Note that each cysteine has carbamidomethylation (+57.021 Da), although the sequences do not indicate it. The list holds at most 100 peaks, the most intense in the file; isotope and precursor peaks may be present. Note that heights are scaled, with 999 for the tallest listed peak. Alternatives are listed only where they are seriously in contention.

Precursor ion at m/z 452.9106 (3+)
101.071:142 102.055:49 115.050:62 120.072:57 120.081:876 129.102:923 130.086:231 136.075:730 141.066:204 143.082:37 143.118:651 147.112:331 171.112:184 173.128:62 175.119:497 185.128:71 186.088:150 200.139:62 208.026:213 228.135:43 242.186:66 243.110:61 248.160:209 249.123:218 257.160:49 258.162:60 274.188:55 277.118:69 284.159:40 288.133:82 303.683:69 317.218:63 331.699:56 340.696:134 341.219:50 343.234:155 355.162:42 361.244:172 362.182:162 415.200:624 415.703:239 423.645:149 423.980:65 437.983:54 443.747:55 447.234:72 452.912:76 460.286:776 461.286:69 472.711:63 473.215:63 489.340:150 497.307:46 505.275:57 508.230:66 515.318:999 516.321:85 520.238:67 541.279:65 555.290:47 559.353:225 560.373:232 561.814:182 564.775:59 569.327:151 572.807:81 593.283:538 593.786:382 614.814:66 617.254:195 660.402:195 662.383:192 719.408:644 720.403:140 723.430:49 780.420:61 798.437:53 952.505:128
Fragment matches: y1 at 147.112, y2 at 248.160, y3 at 361.244, y4 at 489.340, y5 at 560.373, y6 at 723.430, y8 at 952.505, y9++ at 541.279, y10++ at 614.814, b4 at 520.238, b9++ at 555.290, y1-H2O at 129.102, y1-NH3 at 130.086, y3-H2O at 343.234, b2-H2O at 258.162, b5-NH3 at 617.254, p-NH3+++ at 447.234, p+++ at 452.912, imm. E at 102.055, imm. F at 120.081, imm. Y at 136.075
Best hit: KFEDNYAKLTK (almost certain)
PTMs: none
Error: +1.1 ppm
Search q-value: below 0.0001
Neutral mass: 1355.710 Da
Residues whose order the peaks leave open: none
Another precursor seems to contribute: KLTPEQTVSVVR, 3+, precursor 452.93. Ions: y1 at 175.119, b2 at 242.186, y2 at 274.188, y4 at 460.286, y5 at 559.353, b5 at 569.327, y6 at 660.402, b7 at 798.437

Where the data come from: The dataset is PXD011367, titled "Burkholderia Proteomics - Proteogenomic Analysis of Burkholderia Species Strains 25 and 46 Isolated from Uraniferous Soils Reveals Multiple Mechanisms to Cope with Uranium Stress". The analysed material came from Burkholderia sp. H5.7(2011). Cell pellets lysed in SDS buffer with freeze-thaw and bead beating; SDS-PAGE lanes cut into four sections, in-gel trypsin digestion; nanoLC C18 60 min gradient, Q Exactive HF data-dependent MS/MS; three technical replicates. Experimental condition: strain: SRS-46; genome: SAMN08567954; material: cells; treatment: uranyl nitrate; dose: 1000 µM uranium; time: 1 day; medium: 4 M medium with 0.04% yeast extract. Digest: trypsin.